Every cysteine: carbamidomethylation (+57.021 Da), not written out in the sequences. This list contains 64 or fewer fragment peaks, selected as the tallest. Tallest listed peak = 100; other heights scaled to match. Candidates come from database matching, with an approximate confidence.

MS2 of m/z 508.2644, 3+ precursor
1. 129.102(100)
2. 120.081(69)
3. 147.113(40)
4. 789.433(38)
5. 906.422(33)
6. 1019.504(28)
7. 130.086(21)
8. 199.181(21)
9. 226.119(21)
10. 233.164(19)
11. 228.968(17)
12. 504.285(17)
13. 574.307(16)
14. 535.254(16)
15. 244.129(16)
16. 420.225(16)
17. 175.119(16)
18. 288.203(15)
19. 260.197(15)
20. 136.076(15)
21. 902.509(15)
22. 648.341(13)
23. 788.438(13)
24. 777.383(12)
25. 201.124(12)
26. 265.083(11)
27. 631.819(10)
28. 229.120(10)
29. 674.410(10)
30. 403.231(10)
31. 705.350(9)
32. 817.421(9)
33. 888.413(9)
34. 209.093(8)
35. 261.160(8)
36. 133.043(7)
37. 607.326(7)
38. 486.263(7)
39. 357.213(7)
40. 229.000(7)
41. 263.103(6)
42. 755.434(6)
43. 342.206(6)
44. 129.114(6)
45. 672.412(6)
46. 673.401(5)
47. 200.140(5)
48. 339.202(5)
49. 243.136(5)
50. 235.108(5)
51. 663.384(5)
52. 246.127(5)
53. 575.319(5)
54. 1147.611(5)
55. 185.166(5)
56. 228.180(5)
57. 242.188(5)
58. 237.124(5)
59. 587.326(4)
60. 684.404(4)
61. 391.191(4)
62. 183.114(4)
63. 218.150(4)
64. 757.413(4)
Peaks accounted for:
* 147.113 = y1
* 260.197 = y2
* 420.225 = y3
* 535.254 = y4
* 648.341 = y5
* 777.383 = y6
* 906.422 = y7
* 1019.504 = y8
* 1147.611 = y9
* 574.307 = y9++
* 631.819 = y10++
* 705.350 = y11++
* 261.160 = b2
* 504.285 = b4
* 129.102 = y1-H2O
* 130.086 = y1-NH3
* 242.188 = y2-H2O
* 888.413 = y7-H2O
* 244.129 = b4-NH3++
* 233.164 = a2
* 201.124 = internal-LD-CO
* 229.120 = internal-LD
* 235.108 = internal-FD-CO
* 243.136 = internal-LE
* 263.103 = internal-FD
* 357.213 = internal-DKL
* 120.081 = Imm-F
* 133.043 = Imm-C(cam)
Candidate peptides:
- IFDKLEELDCIK	99%
Modifications: only the fixed ones; Calculated monoisotopic mass: 1521.7749 Da; Precursor mass error: -2.3 ppm; Bond coverage: 11 of 11; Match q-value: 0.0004; Measured neutral mass: 1521.771 Da; Order not shown by the fragments: none

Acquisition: Conditions of this sample: organism: Metallosphaera javensis and Candidatus Micrarchaeota ARM-1; material: whole cells; treatment: co-culture with symbiont ARM-1. Digestion: trypsin. Measured on Orbitrap Exploris 480 (HCD).